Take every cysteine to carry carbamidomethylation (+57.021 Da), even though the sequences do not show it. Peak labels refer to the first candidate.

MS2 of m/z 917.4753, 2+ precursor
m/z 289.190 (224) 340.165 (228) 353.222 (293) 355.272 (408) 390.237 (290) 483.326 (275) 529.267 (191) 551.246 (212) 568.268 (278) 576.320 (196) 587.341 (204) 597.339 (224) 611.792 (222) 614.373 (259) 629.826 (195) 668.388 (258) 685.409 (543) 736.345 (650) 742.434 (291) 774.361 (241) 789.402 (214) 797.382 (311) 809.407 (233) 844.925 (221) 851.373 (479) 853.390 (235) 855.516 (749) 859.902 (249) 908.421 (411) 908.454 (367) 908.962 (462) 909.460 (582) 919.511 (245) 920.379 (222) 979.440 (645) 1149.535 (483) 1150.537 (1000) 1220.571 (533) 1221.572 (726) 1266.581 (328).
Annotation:
y3 +AAK: 289.190
y4 +T: 390.237
y5 +W: 576.320
y6 +C: 736.345
y7 +D: 851.373
y8 +Q: 979.440
y10 +GI: 1149.535
y11 +A: 1220.571
b3 +KLL: 355.272
b4 +Q: 483.326
b5 +M: 614.373
b6 +A: 685.409
b7 +G: 742.434
b8 +I: 855.516
b11++ +QDC: 629.826
y15-NH3++: 844.925
b5-NH3: 597.339
b6-NH3: 668.388
precursor-H2O++: 908.454
precursor-NH3++: 908.962
precursor-NH3++ isotope: 909.460
y11 isotope: 1221.572
Ranking:
#1 KLLQMAGIQDCWTAAK	0.99
Modified residues: only the fixed ones; Elemental formula: C80H132N22O23S2; Calculated mass: 1832.9277 Da; Error: +4.5 ppm; Share of listed intensity explained: 63%; Cleavages seen: 11 of 15; Neutral mass: 1832.936 Da; Residues the ladder does not order: K1-L3, A14-K16

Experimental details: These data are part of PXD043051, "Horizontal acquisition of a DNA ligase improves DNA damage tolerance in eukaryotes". Species of origin: Adineta vaga. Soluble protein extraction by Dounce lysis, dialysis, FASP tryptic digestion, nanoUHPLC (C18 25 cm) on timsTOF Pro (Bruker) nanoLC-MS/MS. Experimental condition: material: whole animal soluble protein extract. The enzyme used for digestion was trypsin. Instrument for these spectra: timsTOF Pro.